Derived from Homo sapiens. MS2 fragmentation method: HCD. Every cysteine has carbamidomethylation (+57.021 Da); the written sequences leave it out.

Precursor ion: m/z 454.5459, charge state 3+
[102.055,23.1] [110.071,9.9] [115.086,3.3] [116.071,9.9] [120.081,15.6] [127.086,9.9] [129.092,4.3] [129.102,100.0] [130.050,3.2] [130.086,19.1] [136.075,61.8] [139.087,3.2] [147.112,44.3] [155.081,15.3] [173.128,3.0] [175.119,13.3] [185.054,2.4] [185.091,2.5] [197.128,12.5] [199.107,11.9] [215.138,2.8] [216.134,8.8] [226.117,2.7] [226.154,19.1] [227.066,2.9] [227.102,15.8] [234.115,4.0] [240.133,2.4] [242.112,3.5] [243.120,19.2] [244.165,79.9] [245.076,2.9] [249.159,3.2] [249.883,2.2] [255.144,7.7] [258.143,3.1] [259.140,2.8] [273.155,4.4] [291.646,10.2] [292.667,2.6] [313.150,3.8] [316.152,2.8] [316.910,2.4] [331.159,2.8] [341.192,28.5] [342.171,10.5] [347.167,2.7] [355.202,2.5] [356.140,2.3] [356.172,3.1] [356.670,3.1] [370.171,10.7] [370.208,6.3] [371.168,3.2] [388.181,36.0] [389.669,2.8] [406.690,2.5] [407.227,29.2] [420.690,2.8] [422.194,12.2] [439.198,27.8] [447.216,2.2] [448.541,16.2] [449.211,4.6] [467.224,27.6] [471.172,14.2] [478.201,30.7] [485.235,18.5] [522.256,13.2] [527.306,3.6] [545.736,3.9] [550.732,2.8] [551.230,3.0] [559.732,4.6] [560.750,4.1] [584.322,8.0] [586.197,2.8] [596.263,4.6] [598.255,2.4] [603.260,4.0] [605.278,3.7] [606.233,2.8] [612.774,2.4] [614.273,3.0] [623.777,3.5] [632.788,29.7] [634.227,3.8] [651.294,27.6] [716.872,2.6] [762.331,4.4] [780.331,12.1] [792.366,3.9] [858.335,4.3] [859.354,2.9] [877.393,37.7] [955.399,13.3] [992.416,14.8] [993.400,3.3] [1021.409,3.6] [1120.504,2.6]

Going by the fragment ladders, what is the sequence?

The 3+ precursor at m/z 454.5459 corresponds to a neutral mass of 1360.616 Da.

y fragments, read from the C-terminus, starting with one water and one proton (19.018):
y1 147.112: +128.094 = K
y2 244.165: +97.053 = P
y3 407.227: +163.062 = Y
y4 522.256: +115.029 = D
y5 651.294: +129.038 = E
y6 780.331: +129.037 = E
y7 877.393: +97.062 = P
y8 992.416: +115.023 = D
y9 1120.504: +128.088 = K
Remaining mass between the last y ion and MH+: 241.12 = a gap, left open

b ladder, read from the N-terminal end, beginning with a proton (1.007):
b2 155.081: +154.074 = maybe G + P; order not shown
b3 242.112: +87.031 = S
b4 370.208: +128.096 = K
b5 485.235: +115.027 = D
b(n) 955.399: +470.164 = a gap, left open
Subtract the last b ion from the whole peptide (MH+, less water): 388.21 = a gap, left open

These singly charged ions give only part of the sequence: [154.074]SKDPEEDYPK.

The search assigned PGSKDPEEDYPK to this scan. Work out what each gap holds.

The gap of 154.074 is PG, calculated 154.074.
Its calculated mass is 1360.615 Da, and the precursor gives 1360.616.

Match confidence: very high
Peak annotations:
immonium E 102.055
a2 127.086
y1-H2O 129.102
y1-NH3 130.086
immonium Y 136.075
y1 147.112
b2 155.081
internal-PE-CO 199.107
internal-SK 216.134
y2-H2O 226.154
internal-ED-H2O 227.066
internal-PE 227.102
b5-H2O^2 234.115
b3 242.112
b5^2 243.120
y2 244.165
internal-ED 245.076
internal-GSK-H2O 255.144
internal-GSK 273.155
b6^2 291.646
internal-SKD-H2O 313.150
internal-SKD 331.159
b7-H2O^2 347.167
b7^2 356.172
b4 370.208
internal-GSKD 388.181
y3 407.227
b8^2 420.690
y11^3 422.194
y7^2 439.198
parent-H2O^3 448.541
b5-H2O 467.224
internal-DPEE 471.172
b9^2 478.201
b5 485.235
y4 522.256
b10-H2O^2 550.732
b10-H2O^2 iso1 551.230
b10^2 559.732
y11-H2O^2 623.777
y11^2 632.788
y5 651.294
y6-H2O 762.331
y6 780.331
y7 877.393
b9 955.399
y8 992.416
y9 1120.504